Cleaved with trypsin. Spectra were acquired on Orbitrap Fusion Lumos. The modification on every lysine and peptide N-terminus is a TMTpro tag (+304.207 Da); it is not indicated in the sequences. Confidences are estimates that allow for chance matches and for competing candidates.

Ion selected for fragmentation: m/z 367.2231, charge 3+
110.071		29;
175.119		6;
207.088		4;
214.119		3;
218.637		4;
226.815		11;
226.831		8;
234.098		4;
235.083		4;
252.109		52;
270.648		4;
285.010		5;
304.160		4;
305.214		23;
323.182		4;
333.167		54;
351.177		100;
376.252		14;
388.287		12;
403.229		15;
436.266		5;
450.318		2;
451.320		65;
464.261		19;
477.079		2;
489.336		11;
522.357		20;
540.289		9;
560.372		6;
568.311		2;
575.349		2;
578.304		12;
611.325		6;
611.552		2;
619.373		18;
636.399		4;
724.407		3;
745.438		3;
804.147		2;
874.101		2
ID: AIAHVER
Probability: 0.99
Runners-up: none
Mods: only the fixed ones; Precursor error: +0.4 ppm; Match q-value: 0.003; Observed mass: 1098.647 Da
Explained peaks: y1 +R = 175.119, y2 +E = 304.160, y3 +V = 403.229, y4 +H = 540.289, y4++ = 270.648, y5 +A = 611.325, y6 +I = 724.407, b1 +A = 376.252, b2 +I = 489.336, b3 +A = 560.372, immonium H = 110.071, tag ion = 305.214